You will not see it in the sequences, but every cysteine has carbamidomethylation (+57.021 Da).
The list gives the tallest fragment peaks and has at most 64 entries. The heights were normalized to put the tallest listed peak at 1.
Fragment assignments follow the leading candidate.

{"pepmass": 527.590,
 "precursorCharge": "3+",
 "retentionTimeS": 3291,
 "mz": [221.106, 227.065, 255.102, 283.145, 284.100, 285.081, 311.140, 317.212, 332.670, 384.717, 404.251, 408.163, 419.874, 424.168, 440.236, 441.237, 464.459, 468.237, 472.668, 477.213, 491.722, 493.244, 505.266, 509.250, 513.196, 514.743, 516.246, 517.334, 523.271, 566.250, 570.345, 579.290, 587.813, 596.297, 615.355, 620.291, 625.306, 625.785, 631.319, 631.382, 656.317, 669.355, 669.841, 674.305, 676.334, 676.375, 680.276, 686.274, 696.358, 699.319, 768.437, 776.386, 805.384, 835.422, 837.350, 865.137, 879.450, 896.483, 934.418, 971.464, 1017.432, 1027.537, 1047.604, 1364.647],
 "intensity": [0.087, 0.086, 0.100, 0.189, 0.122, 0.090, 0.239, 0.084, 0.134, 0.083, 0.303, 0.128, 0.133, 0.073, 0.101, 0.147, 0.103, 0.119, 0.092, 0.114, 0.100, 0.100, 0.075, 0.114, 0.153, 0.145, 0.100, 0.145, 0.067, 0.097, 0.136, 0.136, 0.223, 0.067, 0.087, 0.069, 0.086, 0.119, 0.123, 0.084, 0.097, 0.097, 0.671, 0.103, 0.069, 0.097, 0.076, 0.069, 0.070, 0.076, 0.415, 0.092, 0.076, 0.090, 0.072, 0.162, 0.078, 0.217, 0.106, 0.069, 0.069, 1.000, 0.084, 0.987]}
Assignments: 404.25 y4, 517.33 y5 +L, 631.38 y6 +N, 768.44 y7 +H, 384.72 y7^2, 896.48 y8 +Q, 1027.54 y9 +M, 587.81 y10^2 +F, 440.24 y8-17^2, 505.27 y9-18^2, 579.29 y10-17^2, 227.07 b2-17
Candidate: DQYFMQHNLSLGK (prob. 70%); else DQYFMQHNISLGK (prob. 25%)
Observed mass: 1579.748 Da

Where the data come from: Derived from Flavobacterium johnsoniae. Digestion of the proteins employed trypsin. The measurements were made on timsTOF Pro.